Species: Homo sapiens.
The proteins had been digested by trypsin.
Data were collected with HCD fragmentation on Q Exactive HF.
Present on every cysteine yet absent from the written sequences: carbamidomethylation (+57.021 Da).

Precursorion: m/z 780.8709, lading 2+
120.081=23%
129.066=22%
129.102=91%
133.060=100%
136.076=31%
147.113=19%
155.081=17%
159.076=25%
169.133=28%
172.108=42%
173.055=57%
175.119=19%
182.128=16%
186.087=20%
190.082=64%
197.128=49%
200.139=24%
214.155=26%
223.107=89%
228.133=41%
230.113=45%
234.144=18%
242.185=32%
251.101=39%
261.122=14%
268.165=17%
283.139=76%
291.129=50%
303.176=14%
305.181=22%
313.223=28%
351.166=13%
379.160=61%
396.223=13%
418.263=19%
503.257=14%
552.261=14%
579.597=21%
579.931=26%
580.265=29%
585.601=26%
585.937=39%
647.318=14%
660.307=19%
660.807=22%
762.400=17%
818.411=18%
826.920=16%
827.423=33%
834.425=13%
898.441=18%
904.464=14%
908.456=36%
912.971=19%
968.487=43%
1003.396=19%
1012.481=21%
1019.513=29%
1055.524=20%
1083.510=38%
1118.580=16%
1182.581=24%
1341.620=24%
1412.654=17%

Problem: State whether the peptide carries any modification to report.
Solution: Yes. The peptide carries the following: oxidation on M8.

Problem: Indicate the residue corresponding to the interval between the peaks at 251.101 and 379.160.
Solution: The residue mass of glutamine (Q) is 128.059, which matches the gap of 128.059.

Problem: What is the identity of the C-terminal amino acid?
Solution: Lysine, K.

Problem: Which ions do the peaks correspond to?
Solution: 147.113: y1+; 234.144: y2+; 305.181: y3+; 418.263: y4+; 898.441: y8+; 1012.481: y9+; 1083.510: y10+; 1182.581: y11+; 251.101: b2+; 379.160: b3+; 129.102: y1-H2O+; 1019.513: y10-CH4SO+; 1118.580: y11-CH4SO+; 223.107: a2+; 351.166: a3+; 120.081: F immonium; 136.076: Y immonium

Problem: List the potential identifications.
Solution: SYQVANGM[+15.9949]EFLASK
Certainty: near certain
Competing matches: -

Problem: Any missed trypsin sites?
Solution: None.

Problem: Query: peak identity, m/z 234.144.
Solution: At m/z 234.144: y2+, corresponding to the last 2 residues (SK), charge 1+.